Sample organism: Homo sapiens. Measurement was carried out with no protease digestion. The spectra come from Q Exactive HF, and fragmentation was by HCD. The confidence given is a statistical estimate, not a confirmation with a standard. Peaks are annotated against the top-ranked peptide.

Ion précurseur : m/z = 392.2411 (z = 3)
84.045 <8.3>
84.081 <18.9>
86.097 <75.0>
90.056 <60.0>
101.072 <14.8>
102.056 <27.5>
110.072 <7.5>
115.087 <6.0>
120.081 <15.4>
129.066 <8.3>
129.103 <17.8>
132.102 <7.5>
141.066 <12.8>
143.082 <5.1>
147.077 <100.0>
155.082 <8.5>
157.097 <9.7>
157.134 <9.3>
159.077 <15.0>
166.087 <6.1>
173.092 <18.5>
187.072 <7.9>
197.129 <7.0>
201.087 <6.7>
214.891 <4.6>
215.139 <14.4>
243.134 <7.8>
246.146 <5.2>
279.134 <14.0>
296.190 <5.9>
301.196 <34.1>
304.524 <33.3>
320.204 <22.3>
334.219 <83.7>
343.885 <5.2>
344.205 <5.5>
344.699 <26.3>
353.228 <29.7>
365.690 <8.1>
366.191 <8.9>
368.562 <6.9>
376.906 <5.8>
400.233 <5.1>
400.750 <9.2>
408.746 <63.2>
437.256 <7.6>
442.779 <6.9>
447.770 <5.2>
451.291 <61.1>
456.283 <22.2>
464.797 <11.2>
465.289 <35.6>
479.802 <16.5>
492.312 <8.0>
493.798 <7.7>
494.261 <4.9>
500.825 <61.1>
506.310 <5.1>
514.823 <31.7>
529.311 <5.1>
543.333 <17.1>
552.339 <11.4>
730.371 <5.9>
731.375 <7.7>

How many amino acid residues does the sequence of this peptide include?
10 residues in total.

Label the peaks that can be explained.
90.06	y1
147.08	y2
246.15	y3
344.70	b5^2
408.75	b6^2
465.29	b7^2
514.82	b8^2
543.33	b9^2
129.07	y2-H2O
400.23	b3-NH3
456.28	b7-H2O^2
506.31	b8-NH3^2
84.08	immonium K-NH3
86.10	immonium L/I
120.08	immonium F

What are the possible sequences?
- RLFRDKIVGA - secure

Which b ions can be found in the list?
b5, b6, b7, b8 and b9.

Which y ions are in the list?
y1, y2 and y3.

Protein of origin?
Cytoplasmic dynein 2 heavy chain 1 (DYNC2H1, Q8NCM8), residues 2533 to 2542.

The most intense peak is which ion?
The peak at m/z 147.077 is the ion y2, which here means the last 2 residues (GA), charge 1+.